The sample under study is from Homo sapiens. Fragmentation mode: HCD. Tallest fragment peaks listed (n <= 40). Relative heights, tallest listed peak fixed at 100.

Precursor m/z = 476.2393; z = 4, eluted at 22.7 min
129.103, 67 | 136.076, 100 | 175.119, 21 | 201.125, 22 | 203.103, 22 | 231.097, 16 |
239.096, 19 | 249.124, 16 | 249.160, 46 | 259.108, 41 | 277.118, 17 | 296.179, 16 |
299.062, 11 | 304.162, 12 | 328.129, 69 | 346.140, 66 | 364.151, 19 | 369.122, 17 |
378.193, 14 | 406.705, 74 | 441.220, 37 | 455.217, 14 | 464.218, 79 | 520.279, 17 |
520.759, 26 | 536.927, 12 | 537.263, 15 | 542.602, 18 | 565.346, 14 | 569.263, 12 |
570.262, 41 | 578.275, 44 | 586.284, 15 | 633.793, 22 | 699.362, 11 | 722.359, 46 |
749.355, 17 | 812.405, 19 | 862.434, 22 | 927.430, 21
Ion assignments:
| m/z | ion |
|---|---|
| 175.119 | y1+ |
| 304.162 | y2+ |
| 441.220 | y3+ |
| 570.262 | y4+ |
| 378.193 | y6++ |
| 812.405 | y7+ |
| 406.705 | y7++ |
| 927.430 | y8+ |
| 464.218 | y8++ |
| 520.759 | y9++ |
| 578.275 | y10++ |
| 749.355 | y13++ |
| 542.602 | y14+++ |
| 520.279 | b4+ |
| 862.434 | b7+ |
| 277.118 | y4-NH3++ |
| 455.217 | y8-H2O++ |
| 569.263 | y10-H2O++ |
| 633.793 | y11-NH3++ |
| 537.263 | b9-NH3++ |
| 722.359 | b13-H2O++ |
| 249.160 | a2+ |
| 136.076 | imm(Y) |
ID: YLKDVQDLDGGKEHER
Confidence in the match: 99%
Alternative assignments: none
Mass error: +0.1 ppm
Intensity explained: 62%
Cleavages seen: 12 of 15
Protein match: RUN and FYVE domain-containing protein 1 (RUFY1, Q96T51)
Taxon: Homo sapiens
Neutral mass: 1900.928 Da
Order not shown by the fragments: Y1-L2, V5-Q6, G11-K12